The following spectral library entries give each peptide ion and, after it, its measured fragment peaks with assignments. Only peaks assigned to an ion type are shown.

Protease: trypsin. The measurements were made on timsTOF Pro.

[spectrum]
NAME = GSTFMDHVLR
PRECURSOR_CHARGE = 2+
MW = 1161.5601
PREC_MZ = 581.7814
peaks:
352.156  99 DHV internal
459.231  200 y7^2
507.296  153 y4-17
524.323  796 y4
553.268  89 y9^2
622.329  143 y5-17
639.350  854 y5
752.370  71 y6-18
753.355  72 y6-17
770.389  999 y6
900.436  113 y7-17
917.458  539 y7
ID confidence: confident

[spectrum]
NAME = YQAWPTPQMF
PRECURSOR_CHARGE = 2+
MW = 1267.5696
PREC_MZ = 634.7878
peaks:
292.126  139 b2
363.163  774 b3
522.234  999 y4
549.237  508 b4
623.281  240 y5
720.337  290 y6
747.340  267 b6
ID confidence: confident

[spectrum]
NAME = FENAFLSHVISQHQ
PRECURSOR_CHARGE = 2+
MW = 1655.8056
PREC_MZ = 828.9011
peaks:
249.117  197 a2
284.130  480 y2
391.154  651 b3
446.236  185 NAFL internal
462.197  740 b4
499.220  999 y4
612.304  561 y5
755.867  395 b13^2
819.906  221 precursor-18^2
820.389  683 precursor-17^2
935.461  877 y8
946.427  218 b8
1045.507  341 b9
1195.614  336 y10
ID confidence: confident

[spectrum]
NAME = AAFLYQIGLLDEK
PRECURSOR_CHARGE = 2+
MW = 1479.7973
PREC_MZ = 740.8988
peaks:
258.140  78 y2-18
276.153  72 y2
290.147  242 b3
449.251  112 y8-18^2
504.257  75 y4
566.294  149 b5
617.344  247 y5
674.368  786 y6
677.314  110 b6-17
694.347  101 b6
787.449  446 y7
915.508  272 y8
1078.562  999 y9
ID confidence: confident